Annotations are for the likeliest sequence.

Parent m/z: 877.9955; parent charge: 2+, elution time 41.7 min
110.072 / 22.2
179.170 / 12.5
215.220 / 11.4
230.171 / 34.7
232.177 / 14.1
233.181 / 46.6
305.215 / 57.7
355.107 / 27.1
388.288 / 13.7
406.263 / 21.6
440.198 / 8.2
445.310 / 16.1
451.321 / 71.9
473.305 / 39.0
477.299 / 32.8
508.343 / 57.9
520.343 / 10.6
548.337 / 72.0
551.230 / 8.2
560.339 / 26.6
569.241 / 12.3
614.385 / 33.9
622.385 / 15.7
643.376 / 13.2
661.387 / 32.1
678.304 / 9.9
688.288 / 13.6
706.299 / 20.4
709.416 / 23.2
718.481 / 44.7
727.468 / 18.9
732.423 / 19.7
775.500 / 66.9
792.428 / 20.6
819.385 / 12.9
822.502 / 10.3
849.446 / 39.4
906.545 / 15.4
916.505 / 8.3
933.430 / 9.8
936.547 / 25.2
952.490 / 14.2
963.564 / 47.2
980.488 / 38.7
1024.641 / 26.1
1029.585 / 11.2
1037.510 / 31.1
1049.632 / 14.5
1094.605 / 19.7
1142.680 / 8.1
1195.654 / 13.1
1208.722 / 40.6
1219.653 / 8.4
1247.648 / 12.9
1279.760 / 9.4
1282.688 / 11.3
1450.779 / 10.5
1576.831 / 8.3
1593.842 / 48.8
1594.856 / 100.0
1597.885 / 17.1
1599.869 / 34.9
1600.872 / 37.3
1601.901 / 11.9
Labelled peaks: y1+ +K[+304.2071] (451.32), y2+ +G (508.34), y4+ +PL (718.48), y5+ +G (775.50), y6+ +M (906.55), y7+ +G (963.56), y8+ +M (1094.61), y9+ +T (1195.65), y10+ +S (1282.69), b2+ +[+304.2071]-PA (473.31), b3+ +S (560.34), b4+ +T (661.39), b5+ +M (792.43), b6+ +G (849.45), b7+ +M (980.49), b8+ +G (1037.51), b10+ +PL (1247.65), b4-H2O+ (643.38), a2+ (445.31), a7+ (952.49), a10+ (1219.65), cleaved tag (305.22)
Best hit: [+304.2071]-PASTMGMGPLGK[+304.2071]
P(correct): 99%
Modifications: a TMTpro tag on the N-terminus and a TMTpro tag on K12 | Formula: C64[13C]14H133N15[15N]4O21S2 | Theoretical neutral mass: 1753.9716 Da | Mass error: +2.8 ppm | Cleavages seen: 9 of 11 | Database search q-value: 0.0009 | Source protein: Treacle protein (TCOF1, Q13428) | Taxon: Homo sapiens | Order taken from the database: P1-A2, P9-L10

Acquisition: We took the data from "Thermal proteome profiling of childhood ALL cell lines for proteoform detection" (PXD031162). Sample species: Homo sapiens. Sample conditions: material: cells; health: childhood B cell precursor acute lymphoblastic leukemia; extract: soluble protein after heat treatment; fraction: 57. Peptides were generated by digestion with trypsin. How were the spectra acquired? On Q Exactive HF, using HCD.